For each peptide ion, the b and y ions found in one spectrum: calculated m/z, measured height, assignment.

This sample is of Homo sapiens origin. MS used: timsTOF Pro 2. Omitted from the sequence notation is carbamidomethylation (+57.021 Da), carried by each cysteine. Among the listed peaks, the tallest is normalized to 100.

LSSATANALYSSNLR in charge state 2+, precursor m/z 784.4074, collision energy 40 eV
288.203 34 y(2)
359.193 25 b(4)
402.246 65 y(3)
460.240 39 b(5)
489.278 31 y(4)
531.277 30 b(6)
576.310 45 y(5)
645.320 32 b(7)
716.357 22 b(8)
739.373 100 y(6)
829.441 10 b(9)
852.457 61 y(7)
923.495 41 y(8)
992.505 29 b(10)
1037.537 45 y(9)
1108.575 38 y(10)
1209.622 41 y(11)
1280.659 39 y(12)
1367.691 22 y(13)
1454.723 17 y(14)

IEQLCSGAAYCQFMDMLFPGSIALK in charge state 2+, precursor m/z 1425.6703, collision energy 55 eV
331.234 46 y(3)
371.193 49 b(3)
444.318 49 y(4)
588.372 46 y(6)
644.307 40 b(5)
685.424 100 y(7)
788.361 35 b(7)
832.493 68 y(8)
859.398 49 b(8)
930.435 26 b(9)
1076.617 26 y(10)
1093.498 26 b(10)
1191.644 22 y(11)
1322.685 17 y(12)
1381.588 4 b(12)
1659.696 9 b(14)

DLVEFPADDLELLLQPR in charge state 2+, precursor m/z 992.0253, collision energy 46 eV
400.230 100 y(3)
513.314 69 y(4)
626.398 34 y(5)
701.350 34 b(6)
772.388 50 b(7)
1002.441 41 b(9)
1357.652 19 b(12)
1470.736 20 b(13)
1583.820 12 b(14)

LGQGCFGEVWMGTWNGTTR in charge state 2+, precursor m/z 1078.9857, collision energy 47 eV
299.171 100 b(3)
516.224 39 b(5)
548.279 34 y(5)
663.292 46 b(6)
720.313 99 b(7)
734.358 50 y(6)
835.406 78 y(7)
849.356 67 b(8)
892.427 82 y(8)
948.424 74 b(9)
1023.468 41 y(9)
1134.504 24 b(10)
1209.547 42 y(10)
1265.544 9 b(11)
1308.615 71 y(11)
1494.679 11 y(13)

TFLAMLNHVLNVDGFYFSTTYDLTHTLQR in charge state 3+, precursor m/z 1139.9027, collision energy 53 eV
378.212 100 y(6)++
416.262 54 y(3)
517.309 29 y(4)
564.285 27 b(5)
573.799 80 y(9)++
627.837 59 b(11)++
654.368 51 y(5)
718.362 41 y(12)++
755.416 32 y(6)
791.897 52 y(13)++
836.929 34 b(15)++
868.500 25 y(7)
928.471 39 b(8)
983.527 49 y(8)
1146.590 15 y(9)
1196.084 76 y(20)++
1353.735 48 b(12)
1435.718 36 y(12)

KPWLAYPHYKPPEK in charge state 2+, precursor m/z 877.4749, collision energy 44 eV
470.261 78 y(4)
525.318 100 b(4)
596.355 65 b(5)
759.419 94 b(6)
995.531 71 y(8)
1158.594 85 y(9)
1229.631 68 y(10)